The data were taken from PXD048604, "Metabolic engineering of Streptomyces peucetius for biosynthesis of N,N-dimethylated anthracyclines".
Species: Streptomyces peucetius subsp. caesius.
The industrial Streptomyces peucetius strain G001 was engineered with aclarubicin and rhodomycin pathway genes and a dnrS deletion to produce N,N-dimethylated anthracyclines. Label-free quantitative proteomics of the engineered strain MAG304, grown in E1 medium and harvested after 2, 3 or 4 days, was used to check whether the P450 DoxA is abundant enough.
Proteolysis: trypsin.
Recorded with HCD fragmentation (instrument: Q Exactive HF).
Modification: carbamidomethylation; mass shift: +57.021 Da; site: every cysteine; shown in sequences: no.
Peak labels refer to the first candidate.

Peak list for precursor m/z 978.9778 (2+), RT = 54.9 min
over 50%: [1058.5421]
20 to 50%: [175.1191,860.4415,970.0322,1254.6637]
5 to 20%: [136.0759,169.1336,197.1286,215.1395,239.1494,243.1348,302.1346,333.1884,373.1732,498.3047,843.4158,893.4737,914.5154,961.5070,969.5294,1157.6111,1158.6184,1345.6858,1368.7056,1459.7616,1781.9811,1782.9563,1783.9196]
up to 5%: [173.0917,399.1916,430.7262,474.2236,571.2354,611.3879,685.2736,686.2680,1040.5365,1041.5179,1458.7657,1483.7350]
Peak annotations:
  175.1191 y1 +R
  333.1884 y3 +GT
  860.4415 y7
  1058.5421 y9 +PT
  1157.6111 y10 +V
  1254.6637 y11 +P
  1368.7056 y12 +N
  1483.7350 y13 +D
  302.1346 b3 +SDV
  373.1732 b4 +A
  474.2236 b5 +T
  843.4158 y7-NH3
  1040.5365 y9-H2O
  1041.5179 y9-NH3
  571.2354 b6-H2O
  685.2736 b7-H2O
  686.2680 b7-NH3
  169.1336 internal PV-CO
  173.0917 internal AT
  197.1286 internal PV
  1158.6184 y10 isotope
Peptide call: SDVATDNPVPTPPFWGTR, firm
Molecular formula: C88H129N23O28
Error: +1.7 ppm
Cleavages seen: 10 of 17
Order not fixed by the main ion series: S1-V3, P10-T11, P12-W15, G16-T17
Further peaks fit a co-eluting peptide: EIVRLPGVNLGFAAQTDR (2+), giving b2 243.1348, b4 498.3047, b5 611.3879, y13 1345.6858, y14 1458.7657